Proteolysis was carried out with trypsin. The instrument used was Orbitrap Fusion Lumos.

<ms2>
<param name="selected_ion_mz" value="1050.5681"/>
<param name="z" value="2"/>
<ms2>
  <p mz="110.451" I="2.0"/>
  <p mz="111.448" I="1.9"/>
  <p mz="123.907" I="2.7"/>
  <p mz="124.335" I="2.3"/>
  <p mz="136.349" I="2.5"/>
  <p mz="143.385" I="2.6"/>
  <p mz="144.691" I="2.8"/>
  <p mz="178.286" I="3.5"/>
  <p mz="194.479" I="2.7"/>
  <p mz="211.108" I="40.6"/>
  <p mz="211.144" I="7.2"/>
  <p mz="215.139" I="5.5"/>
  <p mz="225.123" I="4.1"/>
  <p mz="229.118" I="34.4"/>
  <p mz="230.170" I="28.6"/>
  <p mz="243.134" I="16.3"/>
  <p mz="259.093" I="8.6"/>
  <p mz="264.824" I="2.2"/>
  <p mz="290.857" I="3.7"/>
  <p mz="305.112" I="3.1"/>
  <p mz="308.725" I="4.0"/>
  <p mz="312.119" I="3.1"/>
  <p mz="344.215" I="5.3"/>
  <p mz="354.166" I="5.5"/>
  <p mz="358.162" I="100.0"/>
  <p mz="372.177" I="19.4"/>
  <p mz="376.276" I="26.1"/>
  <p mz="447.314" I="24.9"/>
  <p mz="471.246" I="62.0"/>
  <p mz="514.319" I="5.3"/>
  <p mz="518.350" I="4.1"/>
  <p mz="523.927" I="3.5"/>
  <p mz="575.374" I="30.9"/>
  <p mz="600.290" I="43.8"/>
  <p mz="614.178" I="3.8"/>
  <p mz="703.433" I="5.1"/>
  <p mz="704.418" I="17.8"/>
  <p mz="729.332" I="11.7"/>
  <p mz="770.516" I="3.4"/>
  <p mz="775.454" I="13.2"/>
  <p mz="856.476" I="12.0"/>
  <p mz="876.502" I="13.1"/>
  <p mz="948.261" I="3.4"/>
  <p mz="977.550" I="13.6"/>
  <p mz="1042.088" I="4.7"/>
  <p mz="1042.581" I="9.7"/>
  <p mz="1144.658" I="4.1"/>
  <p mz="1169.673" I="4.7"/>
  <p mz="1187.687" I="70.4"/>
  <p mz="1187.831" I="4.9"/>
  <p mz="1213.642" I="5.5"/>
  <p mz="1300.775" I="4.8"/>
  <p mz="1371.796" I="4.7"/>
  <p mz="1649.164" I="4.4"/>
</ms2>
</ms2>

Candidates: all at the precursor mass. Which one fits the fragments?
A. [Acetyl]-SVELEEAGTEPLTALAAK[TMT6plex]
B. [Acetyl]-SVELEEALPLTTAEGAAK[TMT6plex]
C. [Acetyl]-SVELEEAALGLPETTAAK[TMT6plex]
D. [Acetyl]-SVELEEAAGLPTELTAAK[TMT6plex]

B - [Acetyl]-SVELEEALPLTTAEGAAK[TMT6plex].

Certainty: firm
Ions assigned: y1 376.276; y2 447.314; y3 518.350; y4 575.374; y5 704.418; y6 775.454; y7 876.502; y8 977.550; y10 1187.687; y11 1300.775; b2 229.118; b3 358.162; b4 471.246; b5 600.290; b6 729.332; y10-H2O 1169.673; b2-H2O 211.108; int. LP 211.144; int. LT 215.139; int. EL-H2O 225.123; int. EL 243.134; int. EE 259.093; int. ELE-H2O 354.166; int. ELE 372.177; tag ion 230.170